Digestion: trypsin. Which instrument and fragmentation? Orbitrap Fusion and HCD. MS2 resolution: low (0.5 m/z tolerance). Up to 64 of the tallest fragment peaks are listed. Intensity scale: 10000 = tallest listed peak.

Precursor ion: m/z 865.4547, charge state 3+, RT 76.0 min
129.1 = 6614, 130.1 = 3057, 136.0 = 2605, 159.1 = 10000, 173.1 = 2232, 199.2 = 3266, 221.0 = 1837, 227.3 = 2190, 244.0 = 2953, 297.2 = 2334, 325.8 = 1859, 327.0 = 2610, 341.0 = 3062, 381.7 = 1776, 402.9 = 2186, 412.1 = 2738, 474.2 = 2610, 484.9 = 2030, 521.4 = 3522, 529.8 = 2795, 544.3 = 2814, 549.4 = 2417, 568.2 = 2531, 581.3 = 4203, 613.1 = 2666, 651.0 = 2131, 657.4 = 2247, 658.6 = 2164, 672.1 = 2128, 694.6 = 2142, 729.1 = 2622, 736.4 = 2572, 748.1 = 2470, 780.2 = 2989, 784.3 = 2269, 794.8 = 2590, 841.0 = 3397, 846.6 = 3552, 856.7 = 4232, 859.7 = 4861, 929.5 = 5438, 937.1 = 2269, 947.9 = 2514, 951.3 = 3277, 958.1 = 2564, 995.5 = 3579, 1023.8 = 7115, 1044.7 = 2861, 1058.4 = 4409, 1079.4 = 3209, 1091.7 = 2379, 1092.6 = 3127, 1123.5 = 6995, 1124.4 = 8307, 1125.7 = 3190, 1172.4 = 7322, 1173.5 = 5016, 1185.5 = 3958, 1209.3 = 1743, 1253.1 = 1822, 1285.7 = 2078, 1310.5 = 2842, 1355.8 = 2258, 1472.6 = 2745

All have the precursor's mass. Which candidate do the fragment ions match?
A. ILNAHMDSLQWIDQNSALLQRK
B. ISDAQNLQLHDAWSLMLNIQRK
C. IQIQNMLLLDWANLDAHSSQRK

Candidate A: ILNAHMDSLQWIDQNSALLQRK. b and y ions matched in the spectrum: 17 for A, 3 for B and 3 for C.

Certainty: 0.99
Annotation: 129.1 [y(1)-H2O+], 159.1 [imm. W], 199.2 [a(2)+], 227.3 [b(2)+], 341.0 [b(3)+], 412.1 [b(4)+], 544.3 [y(4)+], 549.4 [b(5)+], 657.4 [y(5)+], 736.4 [y(12)++], 856.7 [y(14)++], 859.7 [precursor-H2O+++], 929.5 [y(8)+], 958.1 [y(16)++], 995.5 [b(9)+], 1023.8 [y(17)++], 1123.5 [b(10)+], 1172.4 [y(10)+], 1173.5 [y(10)+ iso1], 1285.7 [y(11)+]